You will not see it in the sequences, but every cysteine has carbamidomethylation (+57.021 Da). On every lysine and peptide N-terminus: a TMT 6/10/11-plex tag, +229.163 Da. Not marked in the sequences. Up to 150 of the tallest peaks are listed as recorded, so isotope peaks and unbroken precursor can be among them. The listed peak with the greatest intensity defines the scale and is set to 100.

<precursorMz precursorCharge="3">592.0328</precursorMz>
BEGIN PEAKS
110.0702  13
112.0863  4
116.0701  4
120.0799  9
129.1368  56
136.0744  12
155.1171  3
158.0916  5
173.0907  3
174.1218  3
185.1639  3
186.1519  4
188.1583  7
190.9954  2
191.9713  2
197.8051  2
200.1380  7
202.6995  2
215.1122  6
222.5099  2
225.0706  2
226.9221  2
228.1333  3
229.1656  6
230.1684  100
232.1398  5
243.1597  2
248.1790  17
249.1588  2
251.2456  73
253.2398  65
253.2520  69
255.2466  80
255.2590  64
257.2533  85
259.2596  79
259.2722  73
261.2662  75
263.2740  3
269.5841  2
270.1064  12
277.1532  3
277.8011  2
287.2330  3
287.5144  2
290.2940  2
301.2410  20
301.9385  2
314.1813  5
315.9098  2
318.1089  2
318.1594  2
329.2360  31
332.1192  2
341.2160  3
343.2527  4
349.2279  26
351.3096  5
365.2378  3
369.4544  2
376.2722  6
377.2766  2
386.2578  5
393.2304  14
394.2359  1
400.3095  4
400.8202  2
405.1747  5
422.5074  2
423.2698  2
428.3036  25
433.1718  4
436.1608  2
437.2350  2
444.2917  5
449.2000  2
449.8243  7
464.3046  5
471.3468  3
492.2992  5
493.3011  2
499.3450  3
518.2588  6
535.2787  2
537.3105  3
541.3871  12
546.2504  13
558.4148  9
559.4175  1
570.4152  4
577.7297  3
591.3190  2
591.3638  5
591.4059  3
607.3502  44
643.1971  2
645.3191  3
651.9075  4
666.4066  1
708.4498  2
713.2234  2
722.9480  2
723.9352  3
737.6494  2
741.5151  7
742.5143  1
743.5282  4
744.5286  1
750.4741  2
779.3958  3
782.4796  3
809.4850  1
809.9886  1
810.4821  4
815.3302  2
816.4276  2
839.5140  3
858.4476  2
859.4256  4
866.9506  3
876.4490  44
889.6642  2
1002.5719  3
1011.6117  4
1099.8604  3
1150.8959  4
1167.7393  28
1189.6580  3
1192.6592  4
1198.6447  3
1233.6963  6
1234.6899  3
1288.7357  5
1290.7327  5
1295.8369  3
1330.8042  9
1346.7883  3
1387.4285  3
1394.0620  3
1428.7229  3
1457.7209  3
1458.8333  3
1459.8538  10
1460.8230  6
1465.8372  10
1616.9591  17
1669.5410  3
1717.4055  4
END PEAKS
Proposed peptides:
1. VVIKPGDYLVGR | 99%
PTMs: only the fixed ones; Molecular formula: C77[13C]8H142N18[15N]2O20; Calculated monoisotopic mass: 1773.0918 Da; Error: -8.6 ppm; Share of listed intensity explained: 28%; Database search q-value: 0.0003; Protein match: Peptidylamidoglycolate lyase (MGAL_10B033503, A0A8B6BHP4); Protein positions: 248-259; Species: Mytilus galloprovincialis; Observed mass: 1773.077 Da; Residues whose order the peaks leave open: G6-D7, L9-V10, G11-R12
Peak identities: 112.0863 R-17 immonium, 129.1368 tag reporter, 136.0744 Y immonium, 158.0916 y1-17, 215.1122 y2-17, 230.1684 whole tag, 232.1398 y2, 301.2410 a1, 314.1813 y3-17, 329.2360 b1, 400.3095 a2, 428.3036 b2, 444.2917 y4, 449.8243 b4^2, 541.3871 b3, 607.3502 y5, 779.3958 y7, 858.4476 y8-18, 859.4256 y8-17, 876.4490 y8, 1167.7393 b7, 1233.6963 y9, 1234.6899 y9 iso1, 1330.8042 b8, 1346.7883 y10

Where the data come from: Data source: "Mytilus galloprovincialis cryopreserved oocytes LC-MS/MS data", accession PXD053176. Sampled organism(s): Mytilus galloprovincialis. Recorded for this sample: material: oocytes; multiplexed conditions: seawater control, DMSO 1.5 M, ethylene glycol 1.5 M, each cryoprotectant with flash freezing or monitored slow freezing; fraction: 7. Digestion: trypsin. Instrument = LTQ Orbitrap Elite.